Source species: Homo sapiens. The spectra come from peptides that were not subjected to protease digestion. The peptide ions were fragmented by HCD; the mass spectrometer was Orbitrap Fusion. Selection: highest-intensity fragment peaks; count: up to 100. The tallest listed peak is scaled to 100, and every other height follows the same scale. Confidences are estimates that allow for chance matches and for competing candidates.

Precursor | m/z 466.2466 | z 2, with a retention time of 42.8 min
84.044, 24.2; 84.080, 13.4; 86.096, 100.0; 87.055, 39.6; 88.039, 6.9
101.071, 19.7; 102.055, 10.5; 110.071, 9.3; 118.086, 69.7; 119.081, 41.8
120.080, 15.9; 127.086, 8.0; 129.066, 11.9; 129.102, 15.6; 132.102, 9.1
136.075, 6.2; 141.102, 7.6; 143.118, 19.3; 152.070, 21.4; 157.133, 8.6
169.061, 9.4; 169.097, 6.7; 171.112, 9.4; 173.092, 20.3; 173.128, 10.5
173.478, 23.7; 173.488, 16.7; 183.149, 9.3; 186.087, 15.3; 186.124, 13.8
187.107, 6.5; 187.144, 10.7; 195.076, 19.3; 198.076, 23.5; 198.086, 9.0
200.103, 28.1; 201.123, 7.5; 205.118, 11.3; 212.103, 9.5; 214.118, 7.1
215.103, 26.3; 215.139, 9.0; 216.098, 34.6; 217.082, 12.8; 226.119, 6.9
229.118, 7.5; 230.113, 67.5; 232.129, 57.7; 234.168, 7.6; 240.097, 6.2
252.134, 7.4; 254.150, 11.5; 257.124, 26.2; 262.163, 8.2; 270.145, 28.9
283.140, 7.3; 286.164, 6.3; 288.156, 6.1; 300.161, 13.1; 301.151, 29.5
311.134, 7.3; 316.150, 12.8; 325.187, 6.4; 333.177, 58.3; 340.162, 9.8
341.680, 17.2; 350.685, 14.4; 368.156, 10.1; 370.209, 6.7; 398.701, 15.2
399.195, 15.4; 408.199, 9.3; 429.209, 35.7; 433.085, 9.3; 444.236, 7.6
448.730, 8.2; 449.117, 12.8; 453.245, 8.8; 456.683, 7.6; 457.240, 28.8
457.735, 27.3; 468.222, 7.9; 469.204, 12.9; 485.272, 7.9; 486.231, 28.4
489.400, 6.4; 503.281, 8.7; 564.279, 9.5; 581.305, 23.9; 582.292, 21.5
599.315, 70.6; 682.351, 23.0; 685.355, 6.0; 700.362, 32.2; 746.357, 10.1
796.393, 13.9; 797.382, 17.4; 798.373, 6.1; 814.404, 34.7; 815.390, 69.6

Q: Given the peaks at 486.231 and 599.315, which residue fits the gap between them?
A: The peaks are 113.084 apart, matching leucine or isoleucine (L/I) with residue mass 113.084.

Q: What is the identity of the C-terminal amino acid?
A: Valine (V).

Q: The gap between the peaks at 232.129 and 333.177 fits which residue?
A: A difference of 101.048 is observed; it matches threonine (T), residue mass 101.048.

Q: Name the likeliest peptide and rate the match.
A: TQAQGLTNV, probability 0.98

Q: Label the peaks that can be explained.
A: 84.044 = Q-NH3 immonium; 86.096 = L/I immonium; 87.055 = N immonium; 101.071 = Q immonium; 118.086 = y(1); 143.118 = int. GL-CO; 171.112 = int. GL; 186.087 = int. QG; 187.144 = int. LT-CO; 198.086 = int. TN-H2O; 200.103 = int. QA; 212.103 = b(2)-H2O; 214.118 = y(2)-H2O; 215.103 = y(2)-NH3; 215.139 = int. LT; 216.098 = int. TN; 230.113 = b(2); 232.129 = y(2); 257.124 = int. AQG; 283.140 = b(3)-H2O; 301.151 = b(3); 316.150 = y(3)-NH3; 333.177 = y(3); 370.209 = int. AQGL; 429.209 = b(4); 457.240 = parent-H2O^2+; 457.735 = parent-NH3^2+; 468.222 = b(5)-H2O; 469.204 = b(5)-NH3; 485.272 = y(5)-H2O; 486.231 = b(5); 503.281 = y(5); 581.305 = b(6)-H2O; 582.292 = b(6)-NH3; 599.315 = b(6); 682.351 = b(7)-H2O; 685.355 = y(7)-NH3; 700.362 = b(7); 796.393 = b(8)-H2O; 797.382 = b(8)-NH3; 814.404 = b(8)